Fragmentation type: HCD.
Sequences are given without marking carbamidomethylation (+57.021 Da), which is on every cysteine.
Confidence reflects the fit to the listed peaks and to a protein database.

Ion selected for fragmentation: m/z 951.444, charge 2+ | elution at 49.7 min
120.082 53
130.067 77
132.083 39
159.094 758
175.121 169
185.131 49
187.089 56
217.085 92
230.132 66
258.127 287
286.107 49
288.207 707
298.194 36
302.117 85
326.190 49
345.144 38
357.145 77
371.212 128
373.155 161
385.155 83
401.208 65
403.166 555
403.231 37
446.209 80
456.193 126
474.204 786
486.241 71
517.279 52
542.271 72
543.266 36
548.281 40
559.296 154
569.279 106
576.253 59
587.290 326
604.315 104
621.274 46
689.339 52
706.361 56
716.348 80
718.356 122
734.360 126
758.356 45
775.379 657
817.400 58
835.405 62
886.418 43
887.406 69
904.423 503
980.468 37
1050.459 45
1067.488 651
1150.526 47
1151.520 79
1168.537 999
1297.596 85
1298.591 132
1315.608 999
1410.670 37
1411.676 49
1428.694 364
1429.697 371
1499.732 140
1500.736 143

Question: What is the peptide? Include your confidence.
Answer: TDWALFTYEGNSNDIR [99%]

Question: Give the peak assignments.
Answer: 175.121 y(1) +R, 288.207 y(2) +I, 403.231 y(3) +D, 517.279 y(4) +N, 604.315 y(5) +S, 718.356 y(6) +N, 775.379 y(7) +G, 904.423 y(8) +E, 1067.488 y(9) +Y, 1168.537 y(10) +T, 1315.608 y(11) +F, 1428.694 y(12) +L, 1499.732 y(13) +A, 217.085 b(2) +TD, 403.166 b(3) +W, 474.204 b(4) +A, 587.290 b(5) +L, 734.360 b(6) +F, 835.405 b(7) +T, 1298.591 b(11), 758.356 y(7)-NH3, 886.418 y(8)-H2O, 1050.459 y(9)-NH3, 1150.526 y(10)-H2O, 1151.520 y(10)-NH3, 576.253 y(10)-NH3²⁺, 1297.596 y(11)-H2O, 1410.670 y(12)-H2O, 1411.676 y(12)-NH3, 385.155 b(3)-H2O, 456.193 b(4)-H2O, 569.279 b(5)-H2O, 716.348 b(6)-H2O, 817.400 b(7)-H2O, 980.468 b(8)-H2O, 446.209 a(4), 559.296 a(5), 706.361 a(6), 185.131 internal-AL, 230.132 internal-WA-CO, 258.127 internal-WA, 302.117 internal-DW, 371.212 internal-WAL, 373.155 internal-DWA, 486.241 internal-DWAL, 120.082 immonium F, 159.094 immonium W, 1429.697 y(12) isotope, 1500.736 y(13) isotope

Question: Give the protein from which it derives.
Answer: Drebrin-like protein (DBNL, Q9UJU6), residues 26 to 41.

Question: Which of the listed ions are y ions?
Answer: y1, y2, y3, y4, y5, y6, y7, y8, y9, y10, y11, y12 and y13.

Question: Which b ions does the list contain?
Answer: b2, b3, b4, b5, b6, b7 and b11.

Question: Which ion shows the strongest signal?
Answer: The peak at m/z 1315.608 is y(11): the last 11 residues (FTYEGNSNDIR), charge 1+.